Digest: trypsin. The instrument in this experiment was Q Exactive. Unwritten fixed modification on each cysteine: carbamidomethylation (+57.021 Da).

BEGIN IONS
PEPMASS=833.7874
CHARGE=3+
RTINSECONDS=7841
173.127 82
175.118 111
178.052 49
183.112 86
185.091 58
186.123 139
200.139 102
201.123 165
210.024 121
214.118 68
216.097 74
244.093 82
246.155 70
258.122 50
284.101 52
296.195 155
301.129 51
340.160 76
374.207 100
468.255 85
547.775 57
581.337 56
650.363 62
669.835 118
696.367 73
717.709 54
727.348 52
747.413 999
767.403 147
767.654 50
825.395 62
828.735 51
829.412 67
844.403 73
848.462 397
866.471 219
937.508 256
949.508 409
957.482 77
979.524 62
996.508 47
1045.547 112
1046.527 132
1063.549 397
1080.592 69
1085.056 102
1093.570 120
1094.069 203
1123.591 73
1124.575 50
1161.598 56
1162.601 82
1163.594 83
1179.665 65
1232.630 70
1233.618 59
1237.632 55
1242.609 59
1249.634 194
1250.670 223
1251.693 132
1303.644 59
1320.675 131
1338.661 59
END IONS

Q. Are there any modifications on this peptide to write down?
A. No, none.

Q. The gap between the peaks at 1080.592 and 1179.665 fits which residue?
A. The two peaks differ by 99.073; this matches valine (V), residue mass 99.068.

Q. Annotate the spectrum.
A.
175.118: y1 +R
246.155: y2 +A
650.363: y5 +YQL
747.413: y6 +P
374.207: y6²⁺
848.462: y7 +T
949.508: y8 +T
1063.549: y9 +N
1249.634: y10 +W
1320.675: y11 +A
1093.570: y20²⁺
201.123: b2 +IS
1080.592: b11
1179.665: b12 +V
1045.547: y9-H2O
1046.527: y9-NH3
1303.644: y11-NH3
1085.056: y20-NH3²⁺
183.112: b2-H2O
296.195: b3-H2O
581.337: b12-H2O²⁺
767.403: b15-NH3²⁺
173.127: a2
216.097: int(NT)
258.122: int(AW)
301.129: int(WN)
340.160: int(PGGQ)
468.255: int(PGGQK)
1094.069: y20²⁺ iso1

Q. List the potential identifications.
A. ISLPGGQKIDAVAWNTTPYQLAR (0.99)

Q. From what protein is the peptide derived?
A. Threonine--tRNA ligase, mitochondrial (TARS2, Q9BW92, Homo sapiens), residues 63 to 85.

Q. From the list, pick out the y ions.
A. y1, y2, y5, y6, y7, y8, y9, y10, y11 and y20.

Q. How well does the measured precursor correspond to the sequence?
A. By calculation the m/z is 833.7833, which means an error of +4.9 ppm.

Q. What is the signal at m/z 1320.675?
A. Peak at m/z 1320.675, assigned y11: the last 11 residues (AWNTTPYQLAR), charge 1+.